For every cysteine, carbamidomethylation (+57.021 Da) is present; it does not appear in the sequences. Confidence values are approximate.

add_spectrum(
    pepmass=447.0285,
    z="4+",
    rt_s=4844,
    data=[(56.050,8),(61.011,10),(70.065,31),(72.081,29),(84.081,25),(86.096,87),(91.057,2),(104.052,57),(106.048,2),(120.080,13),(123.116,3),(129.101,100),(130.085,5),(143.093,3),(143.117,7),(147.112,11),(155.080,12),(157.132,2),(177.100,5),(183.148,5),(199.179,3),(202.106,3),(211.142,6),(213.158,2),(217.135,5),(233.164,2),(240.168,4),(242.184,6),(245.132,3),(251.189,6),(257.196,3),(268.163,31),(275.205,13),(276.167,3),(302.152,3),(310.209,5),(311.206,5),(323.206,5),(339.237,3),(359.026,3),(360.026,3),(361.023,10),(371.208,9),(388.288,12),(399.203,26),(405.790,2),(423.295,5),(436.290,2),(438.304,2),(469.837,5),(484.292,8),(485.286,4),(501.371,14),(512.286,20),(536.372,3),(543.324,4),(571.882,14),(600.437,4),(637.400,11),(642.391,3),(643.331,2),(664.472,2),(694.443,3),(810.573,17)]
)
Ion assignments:
147.112,y1+ +K
275.205,y2+ +K
388.288,y3+ +L
501.371,y4+ +L
251.189,y4++
600.437,y5+ +V
810.573,y7+ +PL
405.790,y7++
469.837,y8++ +K
571.882,y10++ +GF
637.400,y11++ +M
155.080,b2+ +PG
268.163,b3+ +L
399.203,b4+ +M
512.286,b5+ +L
643.331,b6+ +M
129.101,y1-H2O+
130.085,y1-NH3+
257.196,y2-H2O+
240.168,a3+
371.208,a4+
484.292,a5+
183.148,internal PL-CO
211.142,internal PL
213.158,internal LV
242.184,internal LK
276.167,internal FK
302.152,internal GLM
310.209,internal PLV
339.237,internal KPL
423.295,internal PLVL
438.304,internal KPLV
536.372,internal PLVLL
664.472,internal PLVLLK
70.065,imm P
72.081,imm V
84.081,imm K-NH3
86.096,imm L/I
104.052,imm M
120.080,imm F
Sequences that fit:
* PGLMLMGFKPLVLLKK [almost certain]
Modified residues: none
Matched intensity: 86%
Bond coverage: 12 of 15
From protein: X-ray repair cross-complementing protein 6 (XRCC6, P12956)
Residues: 343-358
Species: Homo sapiens
Measured neutral mass: 1784.085 Da
Order not fixed by the main ion series: P1-G2, G7-F8, P10-L11

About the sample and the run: The sample derives from Homo sapiens. The sample: strain: U2OS; material: cells; method: SILAC labelling, Q Exactive. Fragmentation by HCD.